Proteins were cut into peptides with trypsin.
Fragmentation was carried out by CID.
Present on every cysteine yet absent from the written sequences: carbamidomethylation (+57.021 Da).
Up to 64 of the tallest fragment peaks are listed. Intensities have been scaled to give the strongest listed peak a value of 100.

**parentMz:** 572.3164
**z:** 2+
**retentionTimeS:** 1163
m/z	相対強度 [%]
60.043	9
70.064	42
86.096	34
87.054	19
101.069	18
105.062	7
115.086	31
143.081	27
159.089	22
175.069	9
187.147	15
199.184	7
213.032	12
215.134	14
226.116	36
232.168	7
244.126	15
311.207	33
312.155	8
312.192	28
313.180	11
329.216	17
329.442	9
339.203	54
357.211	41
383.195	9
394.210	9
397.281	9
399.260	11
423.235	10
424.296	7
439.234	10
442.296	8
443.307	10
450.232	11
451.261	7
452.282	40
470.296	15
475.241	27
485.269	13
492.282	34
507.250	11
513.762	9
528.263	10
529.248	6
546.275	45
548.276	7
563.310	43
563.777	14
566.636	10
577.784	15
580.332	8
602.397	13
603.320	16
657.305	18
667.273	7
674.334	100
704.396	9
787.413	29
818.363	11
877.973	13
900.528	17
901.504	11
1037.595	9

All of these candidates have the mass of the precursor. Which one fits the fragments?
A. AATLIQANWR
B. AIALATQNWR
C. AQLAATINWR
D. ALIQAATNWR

Answer: A, AATLIQANWR. Looking at matched b and y ions, we get 9 for A, 1 for B, 1 for C and 1 for D.

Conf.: almost certain
Fragment ions:
86.10: imm. L/I
87.05: imm. N
101.07: imm. Q
115.09: a2
143.08: b2
159.09: imm. W
226.12: b3-H2O
244.13: b3
329.22: a4
339.20: b4-H2O
357.21: b4
394.21: y6++
399.26: int ATLI
452.28: b5-H2O
470.30: b5
475.24: y3
492.28: y8-H2O++
528.26: y4-H2O
529.25: y4-NH3
546.28: y4
563.31: precursor-H2O++
580.33: b6-H2O
657.31: y5-NH3
674.33: y5
787.41: y6